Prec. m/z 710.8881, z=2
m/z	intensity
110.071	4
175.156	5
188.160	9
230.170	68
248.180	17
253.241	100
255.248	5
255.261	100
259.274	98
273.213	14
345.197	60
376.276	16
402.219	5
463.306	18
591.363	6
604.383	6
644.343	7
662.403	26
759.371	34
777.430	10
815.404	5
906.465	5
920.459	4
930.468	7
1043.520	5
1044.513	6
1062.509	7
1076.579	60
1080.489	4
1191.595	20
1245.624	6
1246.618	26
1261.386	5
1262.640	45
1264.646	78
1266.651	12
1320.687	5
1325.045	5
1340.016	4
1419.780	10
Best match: [TMT6plex]-N[Deamidated]GLEDAQSK[TMT6plex] - confident, 99%
Molecular formula: C54[13C]8H103N13[15N]2O22 | Calculated monoisotopic mass: 1419.7611 Da | Precursor mass error: +0.4 ppm | Explained intensity: 34% | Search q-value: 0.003 | Protein match: Stress-induced-phosphoprotein 1 (MGAL_10B006565, A0A8B6HJH3) | Position in protein: 115-123 | Protein's organism: Mytilus galloprovincialis | Residues whose order the peaks leave open: none
What each peak is:
y1: 376.276
y2: 463.306
y3: 591.363
y4: 662.403
y5: 777.430
y6: 906.465
y8: 1076.579
b1: 345.197
b2: 402.219
b4: 644.343
b5: 759.371
intact tag: 230.170

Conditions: Sample from Mytilus galloprovincialis. The sample: run type: fraction series; material: gills; mixed conditions: control, solvent control (acetone) and TDCPP 10 µg/L at 7 and 28 days; extract: high pH reversed-phase peptide fraction; fraction: fraction 1. Digest: trypsin. Note that the instrument was LTQ Orbitrap Elite.